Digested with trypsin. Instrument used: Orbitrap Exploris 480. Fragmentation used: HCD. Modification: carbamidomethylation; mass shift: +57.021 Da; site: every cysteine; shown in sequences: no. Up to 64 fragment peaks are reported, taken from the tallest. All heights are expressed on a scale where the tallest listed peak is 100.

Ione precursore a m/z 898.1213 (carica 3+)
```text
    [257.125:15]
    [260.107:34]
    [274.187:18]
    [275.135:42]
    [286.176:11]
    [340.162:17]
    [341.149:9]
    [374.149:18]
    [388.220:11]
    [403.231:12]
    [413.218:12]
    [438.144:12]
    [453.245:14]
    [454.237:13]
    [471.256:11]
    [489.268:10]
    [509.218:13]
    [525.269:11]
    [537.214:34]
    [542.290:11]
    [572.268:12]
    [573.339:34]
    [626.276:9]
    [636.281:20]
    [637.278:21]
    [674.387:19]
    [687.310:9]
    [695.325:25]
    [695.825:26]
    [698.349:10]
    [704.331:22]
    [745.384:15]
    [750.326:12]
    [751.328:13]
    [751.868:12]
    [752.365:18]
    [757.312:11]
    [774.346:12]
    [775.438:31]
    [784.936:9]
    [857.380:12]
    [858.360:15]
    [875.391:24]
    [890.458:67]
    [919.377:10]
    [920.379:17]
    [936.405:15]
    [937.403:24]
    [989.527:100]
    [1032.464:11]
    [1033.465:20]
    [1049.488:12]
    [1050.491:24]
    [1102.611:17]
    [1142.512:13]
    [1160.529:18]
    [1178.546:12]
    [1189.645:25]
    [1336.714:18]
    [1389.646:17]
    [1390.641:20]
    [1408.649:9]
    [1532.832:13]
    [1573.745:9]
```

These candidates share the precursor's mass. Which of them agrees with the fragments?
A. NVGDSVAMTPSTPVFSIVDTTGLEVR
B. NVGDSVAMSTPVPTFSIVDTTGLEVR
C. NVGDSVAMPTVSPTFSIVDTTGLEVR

A.

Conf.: 99%
Labelled peaks:
y(2) 274.19
y(7)(2+) 388.22
y(3) 403.23
b(6) 572.27
y(5) 573.34
b(7)-17 626.28
y(6) 674.39
b(8) 774.35
y(7) 775.44
b(9)-18 857.38
b(9)-17 858.36
b(9) 875.39
y(8) 890.46
y(9) 989.53
y(10) 1102.61
b(12)-18 1142.51
b(12) 1160.53
y(11) 1189.65
y(12) 1336.71
y(14) 1532.83
Another precursor seems to contribute: VCNYVNWIQQTIAAN [z=2] - b(2) 260.11, y(3) 275.14, b(3) 374.15, y(5) 489.27, b(4) 537.21, b(5) 636.28, y(7) 745.38, b(6) 750.33, b(7) 936.41, b(8) 1049.49